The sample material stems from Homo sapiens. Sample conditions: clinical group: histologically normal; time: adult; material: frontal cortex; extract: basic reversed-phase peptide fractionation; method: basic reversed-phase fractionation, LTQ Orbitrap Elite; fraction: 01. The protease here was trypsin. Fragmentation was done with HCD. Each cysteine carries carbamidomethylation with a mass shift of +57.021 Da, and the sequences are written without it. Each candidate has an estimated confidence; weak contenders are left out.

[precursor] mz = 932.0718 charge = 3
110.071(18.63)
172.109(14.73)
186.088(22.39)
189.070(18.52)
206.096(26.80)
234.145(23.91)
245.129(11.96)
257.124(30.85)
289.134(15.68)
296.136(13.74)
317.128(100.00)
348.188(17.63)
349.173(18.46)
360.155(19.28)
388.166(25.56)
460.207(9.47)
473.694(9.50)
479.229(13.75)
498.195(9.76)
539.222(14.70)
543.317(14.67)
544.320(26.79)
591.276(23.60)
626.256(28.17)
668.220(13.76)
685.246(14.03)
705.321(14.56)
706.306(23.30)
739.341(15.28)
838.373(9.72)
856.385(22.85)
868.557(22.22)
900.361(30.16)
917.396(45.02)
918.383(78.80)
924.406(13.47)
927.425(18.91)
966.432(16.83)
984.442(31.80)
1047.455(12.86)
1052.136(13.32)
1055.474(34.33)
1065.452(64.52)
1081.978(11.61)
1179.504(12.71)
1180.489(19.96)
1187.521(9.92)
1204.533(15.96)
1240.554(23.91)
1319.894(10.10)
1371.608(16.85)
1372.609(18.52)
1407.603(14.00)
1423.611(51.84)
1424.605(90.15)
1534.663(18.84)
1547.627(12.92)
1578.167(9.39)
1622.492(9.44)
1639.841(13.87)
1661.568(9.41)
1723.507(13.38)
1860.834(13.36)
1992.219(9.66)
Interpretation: MGQAGSTISNSHAQPFDFPDDNQN(+0.98)SK
Est. probability: 0.70
Next best: MGQAGSTISNSHAQPFDFPDDNQ(+0.98)NSK, probability 0.15; MGQAGSTISNSHAQPFDFPDDN(+0.98)QNSK, probability 0.05
The peaks do not settle the modification site.
From protein: Gap junction alpha-1 protein (GJA1, P17302)
Fragment annotation (top candidate):
  110.071 Imm-H
  186.088 internal GQ
  189.070 b2
  234.145 y2
  245.129 internal PF
  257.124 internal GQA
  289.134 a3
  296.136 internal SHA
  317.128 b3
  349.173 y3
  360.155 internal PFD
  388.166 b4
  460.207 y4-NH3
  591.276 y5
  685.246 internal PDDNQN(+0.98)
  706.306 y6
  856.385 b17-H2O++
  918.383 y8
  924.406 y16++
  1065.452 y9
  1180.489 y10
  1424.605 y12
  1534.663 y13-H2O